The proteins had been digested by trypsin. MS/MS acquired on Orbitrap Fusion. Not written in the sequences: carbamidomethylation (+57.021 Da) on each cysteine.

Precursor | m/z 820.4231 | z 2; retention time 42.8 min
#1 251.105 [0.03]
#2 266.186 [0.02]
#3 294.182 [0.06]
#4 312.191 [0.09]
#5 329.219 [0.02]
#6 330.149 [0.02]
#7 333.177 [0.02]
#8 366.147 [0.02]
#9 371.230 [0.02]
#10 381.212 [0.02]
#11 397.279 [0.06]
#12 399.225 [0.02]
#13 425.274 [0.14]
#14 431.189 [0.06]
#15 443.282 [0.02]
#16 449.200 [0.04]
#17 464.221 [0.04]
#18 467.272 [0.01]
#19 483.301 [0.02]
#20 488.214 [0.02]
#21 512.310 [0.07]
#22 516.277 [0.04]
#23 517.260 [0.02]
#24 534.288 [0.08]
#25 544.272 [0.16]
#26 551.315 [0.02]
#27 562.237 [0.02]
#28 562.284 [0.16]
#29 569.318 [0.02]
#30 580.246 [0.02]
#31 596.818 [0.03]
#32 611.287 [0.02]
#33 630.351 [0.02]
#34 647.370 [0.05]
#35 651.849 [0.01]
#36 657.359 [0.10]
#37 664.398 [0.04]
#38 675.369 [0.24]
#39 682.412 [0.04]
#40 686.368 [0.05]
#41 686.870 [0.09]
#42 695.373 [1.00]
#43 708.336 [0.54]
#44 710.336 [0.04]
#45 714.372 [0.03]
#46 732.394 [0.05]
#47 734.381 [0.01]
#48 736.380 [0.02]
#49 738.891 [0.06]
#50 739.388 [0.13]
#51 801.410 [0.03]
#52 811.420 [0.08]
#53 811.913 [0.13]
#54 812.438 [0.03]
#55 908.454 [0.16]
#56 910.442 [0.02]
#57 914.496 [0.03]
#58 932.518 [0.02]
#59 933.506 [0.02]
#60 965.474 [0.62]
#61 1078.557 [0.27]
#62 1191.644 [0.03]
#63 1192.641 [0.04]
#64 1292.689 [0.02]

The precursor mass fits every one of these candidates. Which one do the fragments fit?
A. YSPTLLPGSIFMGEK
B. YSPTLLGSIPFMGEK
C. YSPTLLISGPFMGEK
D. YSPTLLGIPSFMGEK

B, YSPTLLGSIPFMGEK.

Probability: 0.99
Interpreted peaks:
251.105,b2
294.182,int. PTL-H2O
312.191,int. PTL
330.149,b3-H2O
333.177,y3
371.230,int. LLGS
399.225,int. SPTL
425.274,int. PTLL
431.189,b4-H2O
449.200,b4
464.221,y4
534.288,a5
544.272,b5-H2O
562.284,b5
611.287,y5
657.359,b6-H2O
675.369,b6
686.368,y13-H2O++
686.870,y13-NH3++
695.373,y13++
708.336,y6
714.372,b7-H2O
732.394,b7
738.891,y14++
801.410,b8-H2O
811.420,precursor-H2O++
811.913,precursor-NH3++
908.454,y8
914.496,b9-H2O
932.518,b9
965.474,y9
1078.557,y10
1191.644,y11
1192.641,y11 iso1
1292.689,y12